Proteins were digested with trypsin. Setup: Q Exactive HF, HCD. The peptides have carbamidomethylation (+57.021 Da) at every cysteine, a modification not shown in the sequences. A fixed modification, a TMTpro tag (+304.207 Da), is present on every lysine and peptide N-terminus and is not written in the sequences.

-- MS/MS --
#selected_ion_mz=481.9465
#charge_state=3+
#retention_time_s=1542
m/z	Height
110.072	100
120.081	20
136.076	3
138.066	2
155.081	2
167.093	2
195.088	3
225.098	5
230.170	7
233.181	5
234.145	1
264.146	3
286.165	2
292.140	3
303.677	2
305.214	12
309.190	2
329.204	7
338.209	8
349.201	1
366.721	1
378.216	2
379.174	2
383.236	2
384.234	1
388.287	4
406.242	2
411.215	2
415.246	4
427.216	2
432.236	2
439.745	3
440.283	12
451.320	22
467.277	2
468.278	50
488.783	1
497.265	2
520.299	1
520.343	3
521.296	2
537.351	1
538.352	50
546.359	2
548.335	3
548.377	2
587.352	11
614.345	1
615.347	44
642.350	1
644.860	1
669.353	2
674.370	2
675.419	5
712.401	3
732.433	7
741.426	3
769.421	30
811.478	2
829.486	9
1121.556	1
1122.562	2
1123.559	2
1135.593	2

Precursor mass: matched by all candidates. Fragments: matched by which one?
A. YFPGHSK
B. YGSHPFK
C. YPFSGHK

A
For the b and y ions, the match counts are 12 for A, 4 for B and 7 for C.

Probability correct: 99%
Assigned peaks:
- y1+, 451.320
- y2+, 538.352
- y3++, 338.209
- y4+, 732.433
- y4++, 366.721
- y5+, 829.486
- y5++, 415.246
- y6++, 488.783
- b1+, 468.278
- b2+, 615.347
- b3+, 712.401
- b4+, 769.421
- y2-H2O+, 520.343
- y3-H2O++, 329.204
- y5-H2O+, 811.478
- y5-H2O++, 406.242
- a1+, 440.283
- a2+, 587.352
- a4+, 741.426
- internal PG, 155.081
- internal GH-CO, 167.093
- internal GH, 195.088
- internal HS, 225.098
- internal PGH, 292.140
- internal PGHS, 379.174
- H immonium, 110.072
- F immonium, 120.081
- Y immonium, 136.076
- cleaved tag, 305.214